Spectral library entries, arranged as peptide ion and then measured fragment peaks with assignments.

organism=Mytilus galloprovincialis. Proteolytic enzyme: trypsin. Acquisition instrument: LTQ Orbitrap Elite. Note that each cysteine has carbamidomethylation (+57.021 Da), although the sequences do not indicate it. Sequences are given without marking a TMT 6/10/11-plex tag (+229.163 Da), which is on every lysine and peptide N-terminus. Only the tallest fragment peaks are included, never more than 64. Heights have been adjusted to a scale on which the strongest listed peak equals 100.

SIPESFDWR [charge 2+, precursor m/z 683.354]
361.20 (100) [y2] | 251.25 (59) |
261.27 (54) | 255.26 (49) |
257.25 (41) | 317.20 (39) [b1] |
230.17 (36) [whole tag] | 1210.58 (32) |
175.12 (30) [y1] | 936.42 (30) [y7] |
430.29 (26) [b2] | 1208.57 (24) |
402.29 (23) [a2] | 317.17 (22) |
1005.50 (19) [b7] | 576.23 (15) [internal PESFD] |
120.08 (12) [imm F] | 710.33 (11) [y5] |
656.38 (11) [b4] | 289.21 (10) [a1] |
743.41 (9) [b5] | 110.07 (9) |
344.17 (8) [y2-NH3] | 480.31 (7) |
227.10 (6) [internal PE] | 1136.53 (6) |
376.28 (6) | 919.39 (6) [y7-NH3] |
1191.54 (6) | 314.13 (5) [internal PES] |
628.38 (5) [a4] | 173.15 (5) |
444.26 (5) | 715.42 (4) [a5] |
158.09 (4) [y1-NH3] | 327.14 (4) |
200.14 (4) | 175.16 (4) |
473.33 (4) | 299.15 (4) |
1207.56 (4) | 433.21 (4) |
274.12 (4) | 1049.49 (4) [y8] |
1176.62 (4) | 1298.90 (3) |
412.27 (3) [b2-H2O] | 188.16 (3) |
1333.34 (3) | 805.46 (3) |
593.40 (3) | 658.40 (3) |
537.71 (3) | 1357.09 (3) |
1186.58 (3) | 423.00 (3) |
692.46 (3) | 609.27 (3) |
1206.72 (3) | 1002.91 (3) |
401.78 (3) | 257.27 (3) |
207.11 (3) | 301.24 (3)
Certainty: firm

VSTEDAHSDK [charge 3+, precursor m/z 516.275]
253.24 (100) | 255.26 (90) |
761.39 (87) [b5] | 261.27 (76) |
874.48 (74) | 257.26 (65) |
230.17 (64) [whole tag] | 110.07 (55) [imm H] |
259.27 (47) | 578.34 (45) [y3] |
872.47 (30) | 832.43 (26) [b6] |
376.28 (23) [y1] | 637.37 (19) |
255.25 (12) | 871.48 (11) |
801.43 (10) | 491.30 (9) [y2] |
672.34 (9) | 329.24 (8) [b1] |
646.36 (7) [b4] | 188.16 (7) |
257.27 (7) | 804.43 (6) [a6] |
1233.68 (5) | 1407.10 (5) |
1383.04 (4) | 1076.59 (4) |
416.27 (4) [b2] | 550.34 (4) |
1438.05 (4) | 1485.18 (4) |
1435.59 (4) | 1460.95 (4) |
102.05 (4) [imm E] | 1509.50 (4) |
1409.22 (4) | 386.26 (4) |
175.12 (4) | 1488.62 (4) |
345.29 (4) | 953.69 (4) |
645.23 (4) | 176.16 (3) |
600.72 (3) | 463.31 (3) |
684.03 (3) | 857.47 (3) |
673.52 (3) | 635.36 (3) |
480.27 (3) | 560.33 (3) [y3-H2O] |
618.37 (3) [a4] | 172.15 (3) |
331.27 (3) | 559.59 (3) |
340.19 (2) | 115.73 (2) |
243.02 (2) | 225.10 (2) |
349.00 (2) | 610.85 (2) |
471.35 (2) | 267.57 (2)
Certainty: firm